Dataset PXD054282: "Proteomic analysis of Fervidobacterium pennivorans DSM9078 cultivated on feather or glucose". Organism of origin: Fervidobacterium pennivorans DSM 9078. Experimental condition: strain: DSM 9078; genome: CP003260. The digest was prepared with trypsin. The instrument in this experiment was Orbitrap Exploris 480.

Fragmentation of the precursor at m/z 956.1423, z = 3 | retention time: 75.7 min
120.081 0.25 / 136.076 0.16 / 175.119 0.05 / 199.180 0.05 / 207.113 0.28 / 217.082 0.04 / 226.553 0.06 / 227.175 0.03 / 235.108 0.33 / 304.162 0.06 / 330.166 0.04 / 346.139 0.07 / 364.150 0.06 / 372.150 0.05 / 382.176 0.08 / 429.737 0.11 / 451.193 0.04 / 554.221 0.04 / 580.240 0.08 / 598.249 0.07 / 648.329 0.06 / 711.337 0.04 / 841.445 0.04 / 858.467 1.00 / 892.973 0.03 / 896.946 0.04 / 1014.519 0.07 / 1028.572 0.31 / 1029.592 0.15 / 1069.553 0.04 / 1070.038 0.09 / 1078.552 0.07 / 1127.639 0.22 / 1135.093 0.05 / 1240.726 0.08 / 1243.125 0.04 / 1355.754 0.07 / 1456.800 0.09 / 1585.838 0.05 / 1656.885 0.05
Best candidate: AYFSEIQNEQAETDIVAVPLSKEER, probability 0.99
Modifications: none
Chemical formula: C125H196N32O45
Theoretical neutral mass: 2865.4032 Da
Share of listed intensity explained: 91%
Bond coverage: 17 of 24
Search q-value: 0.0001
Organism: Fervidobacterium pennivorans
Residues whose order the peaks leave open: A1-Y2, S4-E5, N8-E9, A17-V18, P19-L20, S21-E23
Ions assigned:
120.081 0.25 <Imm-F> / 136.076 0.16 <Imm-Y> / 175.119 0.05 <y1> / 199.180 0.05 <none> / 207.113 0.28 <a2> / 217.082 0.04 <int(SE)> / 226.553 0.06 <none> / 227.175 0.03 <none> / 235.108 0.33 <b2> / 304.162 0.06 <y2> / 330.166 0.04 <int(SEI)> / 346.139 0.07 <int(FSE-H2O)> / 364.150 0.06 <int(FSE)> / 372.150 0.05 <int(QNE)> / 382.176 0.08 <b3> / 429.737 0.11 <y7++> / 451.193 0.04 <b4-H2O> / 554.221 0.04 <none> / 580.240 0.08 <b5-H2O> / 598.249 0.07 <b5> / 648.329 0.06 <y5> / 711.337 0.04 <b6> / 841.445 0.04 <y7-NH3> / 858.467 1.00 <y7> / 892.973 0.03 <y16++> / 896.946 0.04 <none> / 1014.519 0.07 <y18++> / 1028.572 0.31 <y9> / 1029.592 0.15 <none> / 1069.553 0.04 <none> / 1070.038 0.09 <y19-NH3++> / 1078.552 0.07 <y19++> / 1127.639 0.22 <y10> / 1135.093 0.05 <y20++> / 1240.726 0.08 <y11> / 1243.125 0.04 <y22++> / 1355.754 0.07 <y12> / 1456.800 0.09 <y13> / 1585.838 0.05 <y14> / 1656.885 0.05 <y15>